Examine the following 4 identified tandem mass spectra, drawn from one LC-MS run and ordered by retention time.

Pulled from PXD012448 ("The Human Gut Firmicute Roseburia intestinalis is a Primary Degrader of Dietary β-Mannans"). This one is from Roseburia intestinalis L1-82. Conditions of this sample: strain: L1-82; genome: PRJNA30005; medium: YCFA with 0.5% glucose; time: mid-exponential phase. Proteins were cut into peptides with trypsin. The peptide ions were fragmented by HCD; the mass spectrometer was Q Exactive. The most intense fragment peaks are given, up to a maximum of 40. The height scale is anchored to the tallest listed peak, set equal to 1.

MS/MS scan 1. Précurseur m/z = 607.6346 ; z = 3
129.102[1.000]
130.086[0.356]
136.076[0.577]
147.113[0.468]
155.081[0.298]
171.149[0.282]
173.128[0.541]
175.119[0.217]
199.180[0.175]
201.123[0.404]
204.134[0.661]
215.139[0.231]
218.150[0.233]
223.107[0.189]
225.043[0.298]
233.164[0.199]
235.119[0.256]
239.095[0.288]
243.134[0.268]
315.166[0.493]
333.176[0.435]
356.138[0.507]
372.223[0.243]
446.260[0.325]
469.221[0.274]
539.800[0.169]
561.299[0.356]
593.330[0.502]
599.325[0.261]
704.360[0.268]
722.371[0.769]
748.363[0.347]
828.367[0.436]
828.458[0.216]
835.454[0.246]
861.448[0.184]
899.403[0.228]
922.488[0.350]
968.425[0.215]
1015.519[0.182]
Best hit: MSHISTGGGASLEFLEGK (very strong)
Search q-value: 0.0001 | From protein: Phosphoglycerate kinase (pgk, C7GDN2)
Identified fragments: 129.102 (y1-H2O) | 130.086 (y1-NH3) | 147.113 (y1) | 173.128 (internal IS-CO) | 201.123 (internal IS) | 204.134 (y2) | 215.139 (internal LE-CO) | 243.134 (internal LE) | 315.166 (y3-H2O) | 333.176 (y3) | 356.138 (b3) | 446.260 (y4) | 469.221 (b4) | 593.330 (y5) | 704.360 (y6-H2O) | 722.371 (y6) | 828.367 (b9) | 835.454 (y7) | 899.403 (b10) | 922.488 (y8) | 968.425 (b11-H2O)

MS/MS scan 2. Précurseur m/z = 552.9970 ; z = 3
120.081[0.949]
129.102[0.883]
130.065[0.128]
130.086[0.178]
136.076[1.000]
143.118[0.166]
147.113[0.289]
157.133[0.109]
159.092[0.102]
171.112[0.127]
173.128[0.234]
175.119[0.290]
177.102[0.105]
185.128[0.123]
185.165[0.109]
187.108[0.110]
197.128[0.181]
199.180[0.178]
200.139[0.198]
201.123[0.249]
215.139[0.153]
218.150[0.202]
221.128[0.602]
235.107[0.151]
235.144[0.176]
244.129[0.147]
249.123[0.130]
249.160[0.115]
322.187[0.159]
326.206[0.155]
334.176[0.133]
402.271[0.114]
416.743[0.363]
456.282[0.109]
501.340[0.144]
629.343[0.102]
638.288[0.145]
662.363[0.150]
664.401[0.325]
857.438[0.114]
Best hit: VDKIVGPGNIYVALAK (strong)
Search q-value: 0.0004 | From protein: Histidinol dehydrogenase (hisD, C7G7R8)
Identified fragments: 129.102 (y1-H2O) | 130.086 (y1-NH3) | 136.076 (immonium Y) | 147.113 (y1) | 187.108 (a2) | 200.139 (y2-H2O) | 201.123 (y2-NH3) | 218.150 (y2) | 334.176 (internal YVA) | 402.271 (y4) | 456.282 (b4) | 501.340 (y5) | 664.401 (y6)

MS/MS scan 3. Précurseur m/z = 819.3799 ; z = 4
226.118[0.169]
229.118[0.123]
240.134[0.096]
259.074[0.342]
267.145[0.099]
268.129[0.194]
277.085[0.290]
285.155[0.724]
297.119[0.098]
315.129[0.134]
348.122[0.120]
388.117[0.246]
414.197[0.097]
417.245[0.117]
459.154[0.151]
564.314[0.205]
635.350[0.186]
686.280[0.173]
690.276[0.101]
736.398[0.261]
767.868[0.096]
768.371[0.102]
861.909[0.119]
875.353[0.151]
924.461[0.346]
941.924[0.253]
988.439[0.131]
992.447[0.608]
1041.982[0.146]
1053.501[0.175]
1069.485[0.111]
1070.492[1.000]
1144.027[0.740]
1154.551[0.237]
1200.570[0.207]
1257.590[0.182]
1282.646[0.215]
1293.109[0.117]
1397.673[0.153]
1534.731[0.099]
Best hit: NAVEM(+15.99)EANLFGVTC(+57.02)STHDKTEGMTAFLER (very strong)
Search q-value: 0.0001 | From protein: short-chain-enoyl-CoA hydratase (crt, C7G753)
Identified fragments: 229.118 (internal VE) | 259.074 (internal EM(+15.99)-H2O) | 267.145 (b3-H2O) | 268.129 (b3-NH3) | 277.085 (internal EM(+15.99)) | 285.155 (b3) | 297.119 (internal EAN-H2O) | 315.129 (internal EAN) | 348.122 (internal M(+15.99)EA) | 414.197 (b4) | 417.245 (y3) | 564.314 (y4) | 635.350 (y5) | 690.276 (b6) | 736.398 (y6) | 767.868 (y13^2+) | 768.371 (y13^2+ M+1) | 861.909 (y15^2+) | 875.353 (b8) | 924.461 (y8) | 941.924 (y16^2+) | 988.439 (b9) | 992.447 (y17^2+) | 1041.982 (y18^2+) | 1053.501 (y9) | 1070.492 (y19^2+) | 1144.027 (y20^2+) | 1154.551 (y10) | 1200.570 (y21^2+) | 1257.590 (y22^2+) | 1282.646 (y11) | 1293.109 (y23^2+) | 1397.673 (y12) | 1534.731 (y13)

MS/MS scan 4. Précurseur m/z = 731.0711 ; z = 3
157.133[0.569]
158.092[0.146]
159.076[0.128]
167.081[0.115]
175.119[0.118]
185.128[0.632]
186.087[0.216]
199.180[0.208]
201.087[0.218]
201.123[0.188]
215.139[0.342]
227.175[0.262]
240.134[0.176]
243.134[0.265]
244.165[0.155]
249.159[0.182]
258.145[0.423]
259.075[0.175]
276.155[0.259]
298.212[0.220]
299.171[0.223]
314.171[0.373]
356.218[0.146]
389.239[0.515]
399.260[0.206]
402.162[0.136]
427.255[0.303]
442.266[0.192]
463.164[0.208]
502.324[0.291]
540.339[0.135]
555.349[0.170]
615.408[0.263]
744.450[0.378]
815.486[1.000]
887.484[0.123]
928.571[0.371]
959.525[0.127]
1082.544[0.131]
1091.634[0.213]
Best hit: ALITGVTGQDGSYLAELLLEK (very strong)
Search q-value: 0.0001 | From protein: GDP-mannose 4,6-dehydratase (gmd, C7G787)
Identified fragments: 157.133 (a2) | 158.092 (internal GQ-CO) | 159.076 (internal TG) | 185.128 (b2) | 186.087 (internal GQ) | 199.180 (internal LI-CO) | 201.087 (internal AE) | 201.123 (internal VT) | 215.139 (internal IT) | 227.175 (internal LI) | 243.134 (internal EL) | 258.145 (y2-H2O) | 276.155 (y2) | 298.212 (b3) | 314.171 (internal LAE) | 356.218 (internal ELL) | 389.239 (y3) | 399.260 (b4) | 402.162 (internal TGQD) | 427.255 (internal LAEL) | 502.324 (y4) | 555.349 (b6) | 615.408 (y5) | 744.450 (y6) | 815.486 (y7) | 928.571 (y8) | 1082.544 (b12-H2O) | 1091.634 (y9)